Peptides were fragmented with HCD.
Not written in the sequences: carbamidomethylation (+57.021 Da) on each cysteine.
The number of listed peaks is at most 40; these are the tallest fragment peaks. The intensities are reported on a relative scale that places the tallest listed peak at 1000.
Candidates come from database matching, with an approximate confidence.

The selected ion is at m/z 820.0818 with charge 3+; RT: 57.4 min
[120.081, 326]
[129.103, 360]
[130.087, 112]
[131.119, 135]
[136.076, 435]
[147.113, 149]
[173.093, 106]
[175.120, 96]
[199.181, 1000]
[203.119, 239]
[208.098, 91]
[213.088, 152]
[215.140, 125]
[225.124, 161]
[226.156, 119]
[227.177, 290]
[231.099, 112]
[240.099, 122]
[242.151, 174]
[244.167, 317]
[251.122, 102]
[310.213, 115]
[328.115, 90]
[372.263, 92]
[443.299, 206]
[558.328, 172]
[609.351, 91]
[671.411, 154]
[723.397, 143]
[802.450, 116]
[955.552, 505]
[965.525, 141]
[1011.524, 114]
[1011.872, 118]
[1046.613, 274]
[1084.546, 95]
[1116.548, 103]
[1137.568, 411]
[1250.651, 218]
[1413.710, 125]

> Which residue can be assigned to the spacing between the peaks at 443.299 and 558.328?
Gap of 115.029 observed, consistent with residue mass 115.027 for aspartate (D).

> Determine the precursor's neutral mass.
Using (m/z − 1.00728) × 3, the mass is 2457.224 Da.

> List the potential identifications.
IITAEQLM[Oxidation]EYLGDYMLDAKPK, firm, 99%

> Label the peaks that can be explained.
199.18	a2
136.08	immonium Y
1137.57	y10
129.10	y1-H2O
244.17	y2
227.18	b2
1250.65	y11
443.30	y4
242.15	internal-QL
558.33	y5
671.41	y6
147.11	y1
965.53	y8
1413.71	y12
215.14	internal-IT
226.16	y2-H2O
802.45	y7
310.21	b3-H2O
130.09	y1-NH3
173.09	internal-TA
372.26	y3